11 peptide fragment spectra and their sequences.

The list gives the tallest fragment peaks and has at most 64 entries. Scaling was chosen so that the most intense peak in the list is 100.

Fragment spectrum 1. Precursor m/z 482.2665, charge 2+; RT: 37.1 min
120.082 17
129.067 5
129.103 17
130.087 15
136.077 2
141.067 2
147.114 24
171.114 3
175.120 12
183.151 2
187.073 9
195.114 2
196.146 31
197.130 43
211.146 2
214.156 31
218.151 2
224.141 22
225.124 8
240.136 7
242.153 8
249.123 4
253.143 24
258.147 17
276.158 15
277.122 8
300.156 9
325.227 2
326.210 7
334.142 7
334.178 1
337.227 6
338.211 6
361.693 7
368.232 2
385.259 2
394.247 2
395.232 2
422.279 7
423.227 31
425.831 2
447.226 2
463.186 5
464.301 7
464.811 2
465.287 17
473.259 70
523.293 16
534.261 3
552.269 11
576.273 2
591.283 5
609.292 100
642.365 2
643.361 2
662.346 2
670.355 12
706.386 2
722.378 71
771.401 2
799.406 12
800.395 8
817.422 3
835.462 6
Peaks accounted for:
mz,ion
147.11,y1 +K
276.16,y2 +E
423.23,y3 +F
552.27,y4 +E
609.29,y5 +G
722.38,y6 +L
361.69,y6++
835.46,y7 +L
242.15,b2 +QL
817.42,b7
129.10,y1-H2O
130.09,y1-NH3
258.15,y2-H2O
534.26,y4-H2O
591.28,y5-H2O
224.14,b2-H2O
225.12,b2-NH3
337.23,b3-H2O
338.21,b3-NH3
394.25,b4-H2O
395.23,b4-NH3
523.29,b5-H2O
670.36,b6-H2O
799.41,b7-H2O
800.40,b7-NH3
214.16,a2
473.26,precursor-H2O++
171.11,int. LG
187.07,int. GE
249.12,int. EF-CO
277.12,int. EF
300.16,int. LGE
334.14,int. GEF
447.23,int. LGEF
463.19,int. GEFE
120.08,imm F
Proposed peptide: QLLGEFEK
P(correct): 90%
Lower-ranked matches: nothing close

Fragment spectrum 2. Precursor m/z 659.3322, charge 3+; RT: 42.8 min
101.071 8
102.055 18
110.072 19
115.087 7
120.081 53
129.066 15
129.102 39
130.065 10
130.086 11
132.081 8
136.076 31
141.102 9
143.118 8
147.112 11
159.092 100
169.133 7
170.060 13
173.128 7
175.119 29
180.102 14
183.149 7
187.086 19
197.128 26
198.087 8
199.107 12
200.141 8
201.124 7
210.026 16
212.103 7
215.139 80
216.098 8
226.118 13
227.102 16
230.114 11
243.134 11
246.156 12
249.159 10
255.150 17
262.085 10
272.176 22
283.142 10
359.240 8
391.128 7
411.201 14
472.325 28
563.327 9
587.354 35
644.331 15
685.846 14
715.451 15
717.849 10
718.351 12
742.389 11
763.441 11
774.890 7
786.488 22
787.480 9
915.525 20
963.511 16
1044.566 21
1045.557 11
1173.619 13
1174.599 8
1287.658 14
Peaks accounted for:
mz,ion
175.12,y1 +R
246.16,y2 +A
359.24,y3 +I
472.33,y4 +L
587.35,y5 +D
715.45,y6 +K
786.49,y7 +A
915.53,y8 +E
1044.57,y9 +E
1173.62,y10 +E
1287.66,y11 +N
644.33,y11++
717.85,y12++ +M[Oxidation]
243.13,b2 +EI
685.85,y12-CH4SO++
411.20,b3-H2O
102.06,a1
215.14,a2
200.14,int. AK
262.09,int. M[Oxidation]N
391.13,int. M[Oxidation]NE
159.09,imm W
718.35,y12++ 13C
Proposed peptide: EIWLM[Oxidation]NEEEAKDLIAR
P(correct): 99%
Lower-ranked matches: nothing close

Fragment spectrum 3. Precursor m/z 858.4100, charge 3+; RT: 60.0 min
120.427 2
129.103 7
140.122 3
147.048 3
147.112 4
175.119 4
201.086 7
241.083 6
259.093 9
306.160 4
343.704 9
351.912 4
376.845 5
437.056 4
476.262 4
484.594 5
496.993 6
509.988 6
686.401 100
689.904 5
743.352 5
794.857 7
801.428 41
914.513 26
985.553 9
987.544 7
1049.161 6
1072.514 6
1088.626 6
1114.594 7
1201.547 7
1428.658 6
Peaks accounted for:
mz,ion
175.12,y1 +R
306.16,y2 +M
476.26,y4 +GI
686.40,y6 +PL
343.70,y6++
801.43,y7 +D
914.51,y8 +L
985.55,y9 +A
1114.59,y10 +E
743.35,b7
1072.51,b10 +ESL
1201.55,b11 +E
794.86,b14++ +EEE
201.09,int. AE
241.08,int. EE-H2O
259.09,int. EE
Proposed peptide: LKGEDAEESLEEEEALDPLGIMR
P(correct): 90%
Lower-ranked matches: nothing close

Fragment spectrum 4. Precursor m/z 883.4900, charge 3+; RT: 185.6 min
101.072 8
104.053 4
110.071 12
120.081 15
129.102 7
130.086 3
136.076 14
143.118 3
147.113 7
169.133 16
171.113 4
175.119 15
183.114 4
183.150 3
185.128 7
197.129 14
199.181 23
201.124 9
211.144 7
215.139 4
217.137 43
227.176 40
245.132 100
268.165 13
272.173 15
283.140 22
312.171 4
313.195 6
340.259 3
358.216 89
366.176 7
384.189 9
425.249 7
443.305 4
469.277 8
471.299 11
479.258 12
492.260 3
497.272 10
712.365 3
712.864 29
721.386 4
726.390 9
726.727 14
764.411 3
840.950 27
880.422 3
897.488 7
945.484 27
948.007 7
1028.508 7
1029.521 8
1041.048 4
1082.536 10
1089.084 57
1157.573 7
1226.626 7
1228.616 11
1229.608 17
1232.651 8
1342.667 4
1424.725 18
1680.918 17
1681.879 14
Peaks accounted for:
mz,ion
175.12,y1 +R
492.26,y4 +SMV
945.48,y8
1082.54,y9 +H
1229.61,y10 +F
840.95,y14++
897.49,y15++ +L
948.01,y16++ +T
1089.08,y19++ +PGQ
245.13,b2 +MI
358.22,b3 +L
471.30,b4 +I
217.14,a2
443.31,a4
183.15,int. IP-CO
197.13,int. TL-H2O
199.18,int. IL-CO
211.14,int. IP
215.14,int. TL
227.18,int. IL
268.17,int. IPG
283.14,int. PGQ
340.26,int. ILI
384.19,int. PGQT
497.27,int. PGQTL
101.07,imm Q
104.05,imm M
110.07,imm H
120.08,imm F
Proposed peptide: MILIPGQTLPLQLFHPQEVSMVR selected as M+1
P(correct): 90%
Lower-ranked matches: nothing close

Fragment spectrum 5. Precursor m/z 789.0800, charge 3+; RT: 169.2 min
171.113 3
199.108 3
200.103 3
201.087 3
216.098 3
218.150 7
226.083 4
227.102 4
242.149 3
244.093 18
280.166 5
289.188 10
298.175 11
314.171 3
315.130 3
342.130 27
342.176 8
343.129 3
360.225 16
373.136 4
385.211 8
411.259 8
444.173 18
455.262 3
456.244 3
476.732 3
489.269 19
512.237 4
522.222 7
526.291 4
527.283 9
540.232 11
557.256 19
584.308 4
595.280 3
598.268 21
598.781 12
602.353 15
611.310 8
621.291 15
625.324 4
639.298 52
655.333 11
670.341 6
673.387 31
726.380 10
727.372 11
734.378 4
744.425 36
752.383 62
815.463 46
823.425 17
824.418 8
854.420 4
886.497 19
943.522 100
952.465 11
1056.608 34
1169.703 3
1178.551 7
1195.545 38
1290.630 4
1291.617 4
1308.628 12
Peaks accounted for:
mz,ion
218.15,y2 +AK
289.19,y3 +A
360.23,y4 +A
489.27,y5 +E
602.35,y6 +I
673.39,y7 +A
744.43,y8 +A
815.46,y9 +A
886.50,y10 +A
943.52,y11 +G
1056.61,y12 +L
1169.70,y13 +L
227.10,b2 +PE
342.13,b3 +D
540.23,b5 +PT
639.30,b6 +V
752.38,b7 +I
823.43,b8 +A
952.47,b9 +E
1195.55,b11 +NE
1308.63,b12 +L
522.22,b5-H2O
621.29,b6-H2O
734.38,b7-H2O
1290.63,b12-H2O
1291.62,b12-NH3
199.11,a2
512.24,a5
171.11,int. LG
200.10,int. GAA
201.09,int. AE
216.10,int. EN-CO
226.08,int. EN-H2O
242.15,int. LGA
244.09,int. EN
280.17,int. PTV-H2O
298.18,int. PTV
314.17,int. IAE
315.13,int. AEN
373.14,int. ENE
385.21,int. AAIE
411.26,int. PTVI
444.17,int. AENE
Proposed peptide: PEDPTVIAENELLGAAAAIEAAAK selected as M+1
P(correct): 90%
Lower-ranked matches: nothing close

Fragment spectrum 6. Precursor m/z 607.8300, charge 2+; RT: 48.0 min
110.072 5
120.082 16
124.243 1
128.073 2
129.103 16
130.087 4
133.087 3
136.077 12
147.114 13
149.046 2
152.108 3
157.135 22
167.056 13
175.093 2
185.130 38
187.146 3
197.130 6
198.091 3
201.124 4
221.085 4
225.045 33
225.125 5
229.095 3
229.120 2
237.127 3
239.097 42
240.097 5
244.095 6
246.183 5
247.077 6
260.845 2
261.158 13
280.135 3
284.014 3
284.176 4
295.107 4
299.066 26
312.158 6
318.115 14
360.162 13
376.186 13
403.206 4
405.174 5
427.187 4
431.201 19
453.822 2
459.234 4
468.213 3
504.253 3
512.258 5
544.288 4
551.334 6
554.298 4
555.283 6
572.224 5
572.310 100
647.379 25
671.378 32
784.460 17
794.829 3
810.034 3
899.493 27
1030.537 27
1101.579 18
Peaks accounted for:
mz,ion
147.11,y1 +K
261.16,y2 +N
376.19,y3 +D
572.31,y5 +PV
671.38,y6 +V
784.46,y7 +I
899.49,y8 +D
1030.54,y9 +M
1101.58,y10 +A
185.13,b2 +IA
431.20,b4 +MD
544.29,b5 +I
129.10,y1-H2O
130.09,y1-NH3
554.30,y5-H2O
555.28,y5-NH3
157.14,a2
403.21,a4
197.13,int. VP
201.12,int. DI-CO
229.12,int. DI
247.08,int. MD
312.16,int. PVD
318.12,int. AMD
360.16,int. MDI
459.23,int. MDIV
Proposed peptide: IAMDIVPVDNK
P(correct): 99%
Lower-ranked matches: nothing close

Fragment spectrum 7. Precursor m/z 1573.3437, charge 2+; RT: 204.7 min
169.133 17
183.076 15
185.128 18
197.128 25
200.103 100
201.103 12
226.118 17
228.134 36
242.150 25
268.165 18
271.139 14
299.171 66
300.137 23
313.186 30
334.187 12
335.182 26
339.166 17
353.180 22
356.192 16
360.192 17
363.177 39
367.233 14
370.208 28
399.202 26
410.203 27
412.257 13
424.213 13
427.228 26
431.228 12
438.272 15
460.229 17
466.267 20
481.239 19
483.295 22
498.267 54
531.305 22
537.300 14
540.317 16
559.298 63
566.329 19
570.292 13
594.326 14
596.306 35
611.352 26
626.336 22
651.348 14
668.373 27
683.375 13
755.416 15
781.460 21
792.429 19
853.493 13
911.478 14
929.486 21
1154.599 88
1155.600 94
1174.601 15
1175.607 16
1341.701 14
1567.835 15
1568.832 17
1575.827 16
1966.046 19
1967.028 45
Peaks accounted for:
mz,ion
596.31,y5
792.43,y7 +PV
929.49,y8 +H
1154.60,y11 +PGA
1567.84,y15
1966.05,y19
200.10,b2 +AQ
299.17,b3 +V
427.23,b4 +Q
498.27,b5 +A
611.35,b6 +L
668.37,b7 +G
781.46,b8 +L
1174.60,y23-NH3++
183.08,b2-NH3
410.20,b4-NH3
481.24,b5-NH3
594.33,b6-NH3
651.35,b7-NH3
226.12,int. PGA
242.15,int. ALG
300.14,int. PMA
313.19,int. QAL
334.19,int. HPV
356.19,int. QVQ
360.19,int. PVY
363.18,int. PGAH
370.21,int. QALG
412.26,int. VQAL
431.23,int. PVYA
460.23,int. PGAHP
559.30,int. PGAHPV
626.34,int. PMAVVQ
1155.60,y11 13C
1568.83,y15 13C
Proposed peptide: AQVQALGLAEAQPMAVVQSVPGAHPVPVYAF
P(correct): 90%
Lower-ranked matches: nothing close

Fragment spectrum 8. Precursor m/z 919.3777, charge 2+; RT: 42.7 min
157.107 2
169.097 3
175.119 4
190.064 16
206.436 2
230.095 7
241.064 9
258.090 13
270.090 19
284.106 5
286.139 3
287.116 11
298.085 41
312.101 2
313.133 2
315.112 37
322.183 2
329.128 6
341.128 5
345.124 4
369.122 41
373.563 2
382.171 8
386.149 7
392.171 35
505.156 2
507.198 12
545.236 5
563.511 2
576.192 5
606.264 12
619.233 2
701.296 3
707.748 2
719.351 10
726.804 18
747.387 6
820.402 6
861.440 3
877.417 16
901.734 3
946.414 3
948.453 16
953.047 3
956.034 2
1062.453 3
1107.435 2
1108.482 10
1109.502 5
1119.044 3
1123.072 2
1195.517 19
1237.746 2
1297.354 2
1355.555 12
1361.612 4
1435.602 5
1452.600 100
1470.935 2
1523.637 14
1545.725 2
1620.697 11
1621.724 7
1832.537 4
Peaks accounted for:
mz,ion
175.12,y1 +R
392.17,y3 +C[Carbamidomethyl]G
507.20,y4 +D
606.26,y5 +V
719.35,y6 +L
820.40,y7 +T
877.42,y8 +G
948.45,y9 +A
1108.48,y10 +C[Carbamidomethyl]
1195.52,y11 +S
1355.56,y12 +C[Carbamidomethyl]
1452.60,y13 +P
726.80,y13++
1523.64,y14 +A
1620.70,y15 +P
315.11,b3 +GC[Carbamidomethyl]P
386.15,b4 +A
157.11,y1-H2O
190.06,a2
287.12,a3
169.10,int. PA
230.10,int. C[Carbamidomethyl]P-CO
258.09,int. C[Carbamidomethyl]P
329.13,int. C[Carbamidomethyl]PA
345.12,int. PC[Carbamidomethyl]S
505.16,int. PC[Carbamidomethyl]SC[Carbamidomethyl]
576.19,int. PC[Carbamidomethyl]SC[Carbamidomethyl]A
Proposed peptide: GC[Carbamidomethyl]PAPC[Carbamidomethyl]SC[Carbamidomethyl]AGTLVDC[Carbamidomethyl]GR
P(correct): 99%
Lower-ranked matches: nothing close

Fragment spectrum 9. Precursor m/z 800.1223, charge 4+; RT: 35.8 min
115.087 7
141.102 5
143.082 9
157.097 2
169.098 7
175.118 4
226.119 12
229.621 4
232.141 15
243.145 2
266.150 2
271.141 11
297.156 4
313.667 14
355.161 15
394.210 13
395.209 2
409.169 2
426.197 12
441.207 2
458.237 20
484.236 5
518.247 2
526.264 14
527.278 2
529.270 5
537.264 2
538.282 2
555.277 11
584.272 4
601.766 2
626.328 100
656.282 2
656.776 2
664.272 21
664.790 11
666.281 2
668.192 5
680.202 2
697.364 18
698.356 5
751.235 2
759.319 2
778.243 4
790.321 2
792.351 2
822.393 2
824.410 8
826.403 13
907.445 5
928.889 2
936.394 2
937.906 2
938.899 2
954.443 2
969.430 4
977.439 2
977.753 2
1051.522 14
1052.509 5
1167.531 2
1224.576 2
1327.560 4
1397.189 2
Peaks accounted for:
mz,ion
175.12,y1 +R
232.14,y2 +G
458.24,y4 +PE
229.62,y4++
529.27,y5 +A
626.33,y6 +P
313.67,y6++
697.36,y7 +A
826.40,y8 +E
1051.52,y10 +PQ
526.26,y10++
441.21,y4-NH3
141.10,int. AP-CO
169.10,int. AP
226.12,int. PQ
266.15,int. APP
297.16,int. APQ
355.16,int. PQE
426.20,int. APQE
527.28,int. PC[Carbamidomethyl]RL
Proposed peptide: [Carbamyl]-PLGEAPPGTPPC[Carbamidomethyl]RLC[Carbamidomethyl]C[Carbamidomethyl]PATAPQEAPAPEGR
P(correct): 90%
Lower-ranked matches: nothing close

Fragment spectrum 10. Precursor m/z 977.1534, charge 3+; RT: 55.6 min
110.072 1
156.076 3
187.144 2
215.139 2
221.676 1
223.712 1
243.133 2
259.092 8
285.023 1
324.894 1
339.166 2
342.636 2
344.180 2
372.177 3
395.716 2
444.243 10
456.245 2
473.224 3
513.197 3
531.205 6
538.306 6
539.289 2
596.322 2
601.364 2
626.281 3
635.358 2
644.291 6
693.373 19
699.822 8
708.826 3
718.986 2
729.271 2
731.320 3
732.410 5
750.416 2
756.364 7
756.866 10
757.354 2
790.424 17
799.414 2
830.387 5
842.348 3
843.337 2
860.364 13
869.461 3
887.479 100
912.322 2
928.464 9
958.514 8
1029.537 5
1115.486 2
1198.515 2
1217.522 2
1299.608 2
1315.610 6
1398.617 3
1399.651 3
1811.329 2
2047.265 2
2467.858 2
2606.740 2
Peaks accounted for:
mz,ion
156.08,y1 +H
596.32,y5
693.37,y6 +P
790.42,y7 +P
395.72,y7++
887.48,y8 +P
444.24,y8++
958.51,y9 +A
531.21,b6
644.29,b7 +L
731.32,b8 +S
860.36,b9 +E
1115.49,b12 +PSA
1315.61,b14 +TV
513.20,b6-H2O
626.28,b7-H2O
842.35,b9-H2O
1198.52,b13-H2O
187.14,int. TI-CO
215.14,int. TI
243.13,int. IE
259.09,int. EE
344.18,int. TIE
372.18,int. IEE
456.25,int. PSATV
473.22,int. TIEE
538.31,int. PPVLM
635.36,int. PPPVLM
110.07,imm H
Proposed peptide: TDGEGALSEPSATVTIEELAAPPPPVLMH
P(correct): 90%
Lower-ranked matches: nothing close

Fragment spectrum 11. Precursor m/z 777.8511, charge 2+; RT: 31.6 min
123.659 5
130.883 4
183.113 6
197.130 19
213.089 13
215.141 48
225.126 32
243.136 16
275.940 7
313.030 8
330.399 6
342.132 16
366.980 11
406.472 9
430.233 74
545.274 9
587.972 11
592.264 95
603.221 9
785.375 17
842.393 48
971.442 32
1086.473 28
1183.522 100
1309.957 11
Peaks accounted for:
mz,ion
430.23,y4
785.38,y7 +PEE
842.39,y8 +G
971.44,y9 +E
1086.47,y10 +D
1183.52,y11 +P
592.26,y11++
243.14,b2 +EL
225.13,b2-H2O
215.14,a2
213.09,int. PD
342.13,int. EPD
Proposed peptide: ELEPDEGPEEPGEK
P(correct): 99%
Lower-ranked matches: nothing close

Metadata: The biological material was derived from Homo sapiens. Ions fragmented via HCD.